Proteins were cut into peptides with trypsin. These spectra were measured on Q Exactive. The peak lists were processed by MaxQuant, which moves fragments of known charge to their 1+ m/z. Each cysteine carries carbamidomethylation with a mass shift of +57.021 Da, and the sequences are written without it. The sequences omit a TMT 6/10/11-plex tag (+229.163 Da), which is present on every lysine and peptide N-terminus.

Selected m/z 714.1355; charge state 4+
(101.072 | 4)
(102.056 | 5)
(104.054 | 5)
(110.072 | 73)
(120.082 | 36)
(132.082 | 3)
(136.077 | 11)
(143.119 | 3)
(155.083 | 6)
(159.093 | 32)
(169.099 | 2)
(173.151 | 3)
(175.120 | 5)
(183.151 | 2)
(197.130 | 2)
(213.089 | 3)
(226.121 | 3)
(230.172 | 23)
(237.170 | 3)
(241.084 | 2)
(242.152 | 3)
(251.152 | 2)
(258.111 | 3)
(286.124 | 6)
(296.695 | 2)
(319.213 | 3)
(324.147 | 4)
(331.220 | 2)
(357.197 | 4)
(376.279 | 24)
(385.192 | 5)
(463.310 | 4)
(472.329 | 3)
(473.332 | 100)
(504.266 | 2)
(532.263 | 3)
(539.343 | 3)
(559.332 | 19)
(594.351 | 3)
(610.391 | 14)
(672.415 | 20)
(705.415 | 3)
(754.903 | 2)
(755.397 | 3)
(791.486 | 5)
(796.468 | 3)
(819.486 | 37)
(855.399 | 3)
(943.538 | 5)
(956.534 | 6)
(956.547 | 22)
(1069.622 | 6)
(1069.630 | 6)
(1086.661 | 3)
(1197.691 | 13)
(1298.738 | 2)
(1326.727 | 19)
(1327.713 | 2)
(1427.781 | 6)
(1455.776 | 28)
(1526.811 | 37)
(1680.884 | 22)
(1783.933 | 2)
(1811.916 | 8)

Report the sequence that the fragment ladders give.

Precursor: m/z 714.1355; charge: 4+; neutral mass: 2852.513 Da.

y series, read from the C-terminus, beginning at water plus a proton (19.018):
y1 376.279: +357.261 = K(+229.16)
y2 473.332: +97.053 = P
y3 610.391: +137.059 = H
y4 796.468: +186.077 = W
y5 943.538: +147.070 = F
y(n) 1327.713: +384.175 = an open gap
What remains between the final y ion and the whole peptide (MH+)? 1525.81 = an open gap

b series (read from the N-terminus; start 1.007, a proton):
b1 331.220: +330.213 = T with the terminal +229.16
b3 559.332: +228.112 = possibly D + L/I, or E + V, or M + P (order not shown)
b4 672.415: +113.083 = L/I
b5 819.486: +147.071 = F
b6 956.534: +137.048 = H
b7 1069.622: +113.088 = L/I
b8 1197.691: +128.069 = Q
b9 1326.727: +129.036 = E
b10 1455.776: +129.049 = E
b11 1526.811: +71.035 = A
b13 1680.884: +154.073 = possibly G + P (order not shown)
b14 1811.916: +131.032 = M

b 1811.916 plus y 943.538 differs from the neutral mass plus two protons by 99.07 = V

Reading, N- to C-terminus: T[228.112 Da]LFHLQEEA[154.073 Da]MVFWHPK (unresolved stretches are given as masses). Each L may be isoleucine.

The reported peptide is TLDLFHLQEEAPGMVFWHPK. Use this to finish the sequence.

- LD: calculated 228.111, observed 228.112
- PG: calculated 154.074, observed 154.073
The peptide's calculated mass is 2852.509 Da.

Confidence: secure
Assignments:
- 101.072: imm Q
- 102.056: imm E
- 104.054: imm M
- 110.072: imm H
- 120.082: imm F
- 155.083: internal PG
- 159.093: imm W
- 169.099: internal AP
- 226.121: internal APG
- 230.172: cleaved tag
- 237.170: y2 2+
- 242.152: internal LQ
- 251.152: internal HL
- 258.111: internal QE
- 286.124: internal PGM
- 324.147: internal WH
- 331.220: b1
- 376.279: y1
- 385.192: internal PGMV
- 473.332: y2
- 532.263: internal PGMVF
- 559.332: b3
- 610.391: y3
- 672.415: b4
- 754.903: b11-H2O 2+
- 755.397: b11-NH3 2+
- 791.486: a5
- 796.468: y4
- 819.486: b5
- 943.538: y5
- 956.534: b6
- 1069.622: b7
- 1197.691: b8
- 1298.738: a9
- 1326.727: b9
- 1327.713: y9
- 1427.781: a10
- 1455.776: b10
- 1526.811: b11
- 1680.884: b13
- 1783.933: a14
- 1811.916: b14